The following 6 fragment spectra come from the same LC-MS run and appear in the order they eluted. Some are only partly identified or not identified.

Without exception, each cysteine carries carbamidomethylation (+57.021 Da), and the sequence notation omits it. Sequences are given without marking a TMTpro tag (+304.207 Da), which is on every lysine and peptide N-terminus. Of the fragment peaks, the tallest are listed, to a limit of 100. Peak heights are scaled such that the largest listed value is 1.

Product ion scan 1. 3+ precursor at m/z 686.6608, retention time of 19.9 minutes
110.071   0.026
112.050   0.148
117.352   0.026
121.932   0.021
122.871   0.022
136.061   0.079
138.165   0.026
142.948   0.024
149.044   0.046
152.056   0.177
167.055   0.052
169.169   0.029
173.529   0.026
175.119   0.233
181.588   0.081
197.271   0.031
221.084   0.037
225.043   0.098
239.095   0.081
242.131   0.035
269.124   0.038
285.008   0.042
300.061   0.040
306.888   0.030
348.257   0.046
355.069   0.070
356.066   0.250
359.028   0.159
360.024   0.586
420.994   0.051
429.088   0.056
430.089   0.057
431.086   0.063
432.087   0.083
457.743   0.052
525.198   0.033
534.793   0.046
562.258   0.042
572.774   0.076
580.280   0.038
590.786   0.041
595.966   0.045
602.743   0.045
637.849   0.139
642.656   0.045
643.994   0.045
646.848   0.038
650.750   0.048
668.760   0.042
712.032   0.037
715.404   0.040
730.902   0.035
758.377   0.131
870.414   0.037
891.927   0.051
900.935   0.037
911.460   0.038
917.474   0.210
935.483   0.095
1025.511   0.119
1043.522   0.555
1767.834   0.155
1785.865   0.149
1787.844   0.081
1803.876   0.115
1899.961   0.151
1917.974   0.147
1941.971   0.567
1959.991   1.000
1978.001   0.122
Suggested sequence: QGRS(ph)SDERPVSGQDR - weak; or QGRSS(ph)DERPVSGQDR - very weak
From protein: Smad nuclear-interacting protein 1 (Snip1, Q8BIZ6)
Taxon: Mus musculus
Precursor neutral mass: 2056.961 Da
Matched peaks (best match): y1 = 175.119 | y5 = 562.258 | y7 = 758.377 | y8²⁺ = 457.743 | y9 = 1043.522 | y9-H2O = 1025.511 | b6-H3PO4 = 917.474 | b14-H3PO4 = 1785.865

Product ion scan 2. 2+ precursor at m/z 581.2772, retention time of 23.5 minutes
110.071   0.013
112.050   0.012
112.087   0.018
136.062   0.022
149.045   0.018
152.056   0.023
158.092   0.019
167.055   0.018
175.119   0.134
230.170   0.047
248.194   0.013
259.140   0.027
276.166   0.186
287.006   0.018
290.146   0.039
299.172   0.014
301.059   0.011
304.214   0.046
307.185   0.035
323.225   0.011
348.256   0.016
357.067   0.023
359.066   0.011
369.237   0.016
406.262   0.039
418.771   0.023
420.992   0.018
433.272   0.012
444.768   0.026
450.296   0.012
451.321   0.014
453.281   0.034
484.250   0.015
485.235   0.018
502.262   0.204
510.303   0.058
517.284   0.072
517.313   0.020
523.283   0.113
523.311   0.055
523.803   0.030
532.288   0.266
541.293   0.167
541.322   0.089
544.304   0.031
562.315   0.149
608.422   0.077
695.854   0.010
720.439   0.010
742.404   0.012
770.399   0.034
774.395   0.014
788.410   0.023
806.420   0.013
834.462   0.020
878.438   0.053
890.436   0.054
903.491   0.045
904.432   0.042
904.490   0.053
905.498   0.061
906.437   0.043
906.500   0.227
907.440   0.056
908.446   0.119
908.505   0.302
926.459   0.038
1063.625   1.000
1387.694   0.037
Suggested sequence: TSS(ph)PETR - strong; or TS(ph)SPETR - very weak
PTMs: phosphorylation on S3
Explained intensity: 24%
From protein: Symplekin (Sympk, Q80X82)
Taxon: Mus musculus
Precursor neutral mass: 1160.540 Da
Order not shown by the fragments: S2-S3, P4-E5
Matched peaks (best match): y1 = 175.119 | y2 = 276.166 | y4 = 502.262 | b1 = 406.262 | y1-NH3 = 158.092 | y2-NH3 = 259.140 | y4-H2O = 484.250 | y4-NH3 = 485.235 | b3-H3PO4 = 562.315 | b5-H3PO4 = 788.410 | p-H3PO4²⁺ = 532.288 | immonium R-NH3 = 112.087

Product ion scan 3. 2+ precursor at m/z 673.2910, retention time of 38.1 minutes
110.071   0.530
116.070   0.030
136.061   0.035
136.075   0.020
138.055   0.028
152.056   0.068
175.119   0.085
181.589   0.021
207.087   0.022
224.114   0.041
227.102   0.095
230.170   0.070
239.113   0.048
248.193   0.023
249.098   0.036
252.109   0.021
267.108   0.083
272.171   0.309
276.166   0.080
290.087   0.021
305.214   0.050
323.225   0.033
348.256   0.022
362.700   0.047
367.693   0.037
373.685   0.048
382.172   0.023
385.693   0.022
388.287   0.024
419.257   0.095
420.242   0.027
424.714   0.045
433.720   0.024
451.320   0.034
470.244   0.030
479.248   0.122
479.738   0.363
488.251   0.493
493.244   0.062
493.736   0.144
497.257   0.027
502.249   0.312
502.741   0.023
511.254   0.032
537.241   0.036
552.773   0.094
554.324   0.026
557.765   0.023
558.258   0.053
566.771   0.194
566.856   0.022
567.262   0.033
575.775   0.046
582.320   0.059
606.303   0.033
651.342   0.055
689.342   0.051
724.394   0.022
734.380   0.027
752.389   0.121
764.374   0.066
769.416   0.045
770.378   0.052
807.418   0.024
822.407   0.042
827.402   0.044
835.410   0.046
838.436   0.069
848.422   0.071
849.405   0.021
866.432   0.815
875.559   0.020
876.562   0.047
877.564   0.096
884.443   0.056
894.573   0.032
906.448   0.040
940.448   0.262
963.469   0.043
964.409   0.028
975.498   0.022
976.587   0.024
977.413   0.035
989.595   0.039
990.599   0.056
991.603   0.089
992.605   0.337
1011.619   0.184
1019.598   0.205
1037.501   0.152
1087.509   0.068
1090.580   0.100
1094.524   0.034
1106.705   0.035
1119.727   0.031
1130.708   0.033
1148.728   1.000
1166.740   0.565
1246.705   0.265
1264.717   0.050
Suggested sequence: NYS(ph)TNHEP - weak; or NYST(ph)NHEP - weak
Precursor neutral mass: 1344.567 Da
Matched peaks (best match): y1 = 116.070 | y3 = 382.172 | b1 = 419.257 | b2 = 582.320 | b5 = 964.409 | y2-H2O = 227.102 | b3-H3PO4 = 651.342 | b4-H3PO4 = 752.389 | b5-H3PO4 = 866.432 | b6-H3PO4²⁺ = 502.249 | b7-H3PO4²⁺ = 566.771 | a2 = 554.324 | immonium H = 110.071 | immonium Y = 136.075 | tag ion = 305.214

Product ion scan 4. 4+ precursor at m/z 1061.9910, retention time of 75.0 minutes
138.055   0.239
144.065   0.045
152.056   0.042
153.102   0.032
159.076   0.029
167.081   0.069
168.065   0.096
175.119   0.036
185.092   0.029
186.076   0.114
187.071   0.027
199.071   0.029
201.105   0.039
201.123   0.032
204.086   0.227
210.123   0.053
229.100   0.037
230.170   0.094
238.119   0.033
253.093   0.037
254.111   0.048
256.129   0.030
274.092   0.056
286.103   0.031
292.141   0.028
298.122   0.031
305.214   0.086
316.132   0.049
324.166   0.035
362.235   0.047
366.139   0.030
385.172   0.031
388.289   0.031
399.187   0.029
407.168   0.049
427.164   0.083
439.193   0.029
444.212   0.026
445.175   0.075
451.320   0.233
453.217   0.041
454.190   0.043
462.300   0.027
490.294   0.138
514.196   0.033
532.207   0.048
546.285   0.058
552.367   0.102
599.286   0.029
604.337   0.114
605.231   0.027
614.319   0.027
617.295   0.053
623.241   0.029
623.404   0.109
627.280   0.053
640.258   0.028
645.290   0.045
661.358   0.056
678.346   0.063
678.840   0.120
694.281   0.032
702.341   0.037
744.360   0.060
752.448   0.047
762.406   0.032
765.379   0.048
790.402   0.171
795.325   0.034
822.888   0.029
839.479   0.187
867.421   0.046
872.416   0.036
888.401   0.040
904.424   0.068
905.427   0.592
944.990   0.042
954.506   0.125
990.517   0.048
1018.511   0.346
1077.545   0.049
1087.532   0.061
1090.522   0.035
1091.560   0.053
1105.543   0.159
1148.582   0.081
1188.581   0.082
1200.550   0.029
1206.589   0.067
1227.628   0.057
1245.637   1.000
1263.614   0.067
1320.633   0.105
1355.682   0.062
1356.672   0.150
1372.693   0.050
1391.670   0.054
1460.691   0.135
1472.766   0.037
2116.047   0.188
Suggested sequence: GQNGEDLSTGGAS(ph)PSAEGEPMSESLVQPGHDSEATK - strong; or GQNGEDLSTGGASPS(ph)AEGEPMSESLVQPGHDSEATK - very weak
PTMs: phosphorylation on S13
Explained intensity: 71%
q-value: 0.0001
From protein: Protein HEXIM1 (Hexim1, Q8R409)
Taxon: Mus musculus
Precursor neutral mass: 4243.935 Da
Order not shown by the fragments: S13-M21, S22-L25, V26-Q27
Matched peaks (best match): y1 = 451.320 | y2 = 552.367 | y3 = 623.404 | y4 = 752.448 | y5 = 839.479 | y6 = 954.506 | y7 = 1091.560 | y7²⁺ = 546.285 | y8 = 1148.582 | y9 = 1245.637 | y11 = 1472.766 | y15²⁺ = 944.990 | b1 = 362.235 | b2 = 490.294 | b3 = 604.337 | b4 = 661.358 | b5 = 790.402 | b6 = 905.427 | b7 = 1018.511 | b8 = 1105.543 | b9 = 1206.589 | b10 = 1263.614 | b11 = 1320.633 | b12 = 1391.670 | y9-H2O = 1227.628 | y9-H2O²⁺ = 614.319 | y10-H2O = 1355.682 | y10-NH3 = 1356.672 | y10-H2O²⁺ = 678.346 | y10-NH3²⁺ = 678.840 | b6-NH3 = 888.401 | b8-H2O = 1087.532 | b9-H2O = 1188.581 | b13-H3PO4 = 1460.691 | a2 = 462.300 | a5 = 762.406 | a7 = 990.517 | a8 = 1077.545 | int. TG = 159.076 | int. PS-H2O = 167.081 | int. PS = 185.092 | int. GE = 187.071 | int. PM-CO = 201.105 | int. LS = 201.123 | int. PM = 229.100 | int. PSA-H2O = 238.119 | int. HD = 253.093 | int. PSA = 256.129 | int. PGH = 292.141 | int. PMS-H2O = 298.122 | int. PMS = 316.132 | int. PSAE = 385.172 | int. PGHD = 407.168 | int. EPMS = 445.175 | int. PMSES = 532.207 | int. PGHDSE = 623.241 | int. PMSESL = 645.290 | tag ion = 305.214

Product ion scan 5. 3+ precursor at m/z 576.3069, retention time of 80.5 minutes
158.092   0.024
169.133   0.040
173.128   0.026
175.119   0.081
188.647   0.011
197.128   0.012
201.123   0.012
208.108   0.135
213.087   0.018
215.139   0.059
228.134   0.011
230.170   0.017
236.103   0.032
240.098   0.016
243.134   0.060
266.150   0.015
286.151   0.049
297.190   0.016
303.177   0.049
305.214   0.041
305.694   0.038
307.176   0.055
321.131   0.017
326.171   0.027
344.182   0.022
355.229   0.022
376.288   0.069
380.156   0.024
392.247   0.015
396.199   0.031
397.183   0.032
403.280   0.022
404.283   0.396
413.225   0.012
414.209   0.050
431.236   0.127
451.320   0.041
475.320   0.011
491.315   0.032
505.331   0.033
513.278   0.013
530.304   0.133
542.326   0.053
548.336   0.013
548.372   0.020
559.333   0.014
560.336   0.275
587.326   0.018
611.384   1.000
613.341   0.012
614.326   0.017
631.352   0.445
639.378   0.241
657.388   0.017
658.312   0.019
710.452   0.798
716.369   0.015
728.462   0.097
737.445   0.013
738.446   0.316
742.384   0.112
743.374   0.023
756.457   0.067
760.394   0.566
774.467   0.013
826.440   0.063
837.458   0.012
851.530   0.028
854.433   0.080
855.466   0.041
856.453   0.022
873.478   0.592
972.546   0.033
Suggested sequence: VSS(ph)PVLETVQQR - very strong
PTMs: phosphorylation on S3
Explained intensity: 54%
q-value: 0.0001
From protein: Serine/arginine repetitive matrix protein 2 (Srrm2, Q8BTI8)
Taxon: Mus musculus
Precursor neutral mass: 1725.899 Da
Order not shown by the fragments: none
Matched peaks: y1 = 175.119 | y2 = 303.177 | y3 = 431.236 | y4 = 530.304 | y5 = 631.352 | y6 = 760.394 | y7 = 873.478 | y8 = 972.546 | b1 = 404.283 | b2 = 491.315 | b3 = 658.312 | b5 = 854.433 | y1-NH3 = 158.092 | y2-NH3 = 286.151 | y3-H2O = 413.225 | y3-NH3 = 414.209 | y4-NH3 = 513.278 | y5-H2O = 613.341 | y5-NH3 = 614.326 | y5-H2O²⁺ = 307.176 | y6-H2O = 742.384 | y6-NH3 = 743.374 | y7-H2O = 855.466 | y7-NH3 = 856.453 | b3-H3PO4 = 560.336 | b4-H3PO4 = 657.388 | b5-H3PO4 = 756.457 | a1 = 376.288 | a5 = 826.440 | int. PV-CO = 169.133 | int. TV-CO = 173.128 | int. PV = 197.128 | int. TV = 201.123 | int. LE-CO = 215.139 | int. VQ = 228.134 | int. LE = 243.134 | int. LET-H2O = 326.171 | int. LET = 344.182 | tag ion = 305.214

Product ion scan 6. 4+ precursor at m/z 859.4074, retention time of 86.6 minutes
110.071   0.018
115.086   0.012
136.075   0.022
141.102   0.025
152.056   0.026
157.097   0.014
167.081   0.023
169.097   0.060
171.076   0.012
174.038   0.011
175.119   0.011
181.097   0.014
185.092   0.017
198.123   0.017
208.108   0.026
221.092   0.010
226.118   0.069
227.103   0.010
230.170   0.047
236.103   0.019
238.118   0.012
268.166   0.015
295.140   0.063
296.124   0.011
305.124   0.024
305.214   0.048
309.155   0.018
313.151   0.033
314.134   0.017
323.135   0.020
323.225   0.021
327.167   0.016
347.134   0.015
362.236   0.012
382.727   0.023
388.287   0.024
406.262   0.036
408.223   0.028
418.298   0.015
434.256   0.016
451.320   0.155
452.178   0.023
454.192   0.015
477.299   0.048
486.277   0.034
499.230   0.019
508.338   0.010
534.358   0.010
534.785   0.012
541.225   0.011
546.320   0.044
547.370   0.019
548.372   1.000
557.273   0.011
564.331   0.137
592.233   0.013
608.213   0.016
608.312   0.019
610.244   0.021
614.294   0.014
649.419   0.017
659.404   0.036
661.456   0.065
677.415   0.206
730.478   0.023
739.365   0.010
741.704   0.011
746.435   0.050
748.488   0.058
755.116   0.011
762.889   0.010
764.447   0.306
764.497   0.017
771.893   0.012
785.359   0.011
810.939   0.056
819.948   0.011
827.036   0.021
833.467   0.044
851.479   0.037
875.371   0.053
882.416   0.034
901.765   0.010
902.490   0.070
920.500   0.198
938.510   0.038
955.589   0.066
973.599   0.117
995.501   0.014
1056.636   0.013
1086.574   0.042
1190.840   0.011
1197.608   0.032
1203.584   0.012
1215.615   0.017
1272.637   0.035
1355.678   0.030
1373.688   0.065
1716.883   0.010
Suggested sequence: TASISSSPSEGT(ph)PAVGSYGCT(ph)PQSLPK - very weak; or TASISSSPSEGTPAVGS(ph)YGCT(ph)PQSLPK - very weak; or TASISSSPS(ph)EGTPAVGSYGCT(ph)PQSLPK - very weak; or TASISSSPS(ph)EGT(ph)PAVGSYGCTPQSLPK - very weak
Precursor neutral mass: 3433.600 Da
Matched peaks (best match): y1 = 451.320 | y2 = 548.372 | y3 = 661.456 | y4 = 748.488 | y6 = 973.599 | b1 = 406.262 | b2 = 477.299 | b3 = 564.331 | b4 = 677.415 | b5 = 764.447 | b6 = 851.479 | b7 = 938.510 | y4-H2O = 730.478 | y6-H2O = 955.589 | y7-H3PO4 = 1056.636 | b3-H2O = 546.320 | b4-H2O = 659.404 | b5-H2O = 746.435 | b6-H2O = 833.467 | b7-H2O = 920.500 | a4 = 649.419 | int. PA-CO = 141.102 | int. VG = 157.097 | int. SP-H2O = 167.081 | int. PA = 169.097 | int. SP = 185.092 | int. PQ-CO = 198.123 | int. YG = 221.092 | int. PQ = 226.118 | int. PAV = 268.166 | int. PQS-H2O = 295.140 | int. PSE-H2O = 296.124 | int. PQS = 313.151 | int. PSE = 314.134 | immonium Y = 136.075 | tag ion = 305.214

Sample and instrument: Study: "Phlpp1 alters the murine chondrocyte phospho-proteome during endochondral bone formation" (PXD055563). The sample was prepared from Mus musculus. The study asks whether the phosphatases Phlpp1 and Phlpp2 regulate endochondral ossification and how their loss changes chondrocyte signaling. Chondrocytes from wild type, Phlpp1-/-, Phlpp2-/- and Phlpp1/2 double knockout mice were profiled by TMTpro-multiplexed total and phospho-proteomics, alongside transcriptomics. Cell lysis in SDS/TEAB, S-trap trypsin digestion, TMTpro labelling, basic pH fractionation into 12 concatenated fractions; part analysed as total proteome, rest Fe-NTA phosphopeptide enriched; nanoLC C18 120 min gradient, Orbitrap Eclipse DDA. The sample: material: chondrocytes; extract: phosphopeptide enriched (Fe-NTA); fraction: 05. Digestion enzyme: trypsin.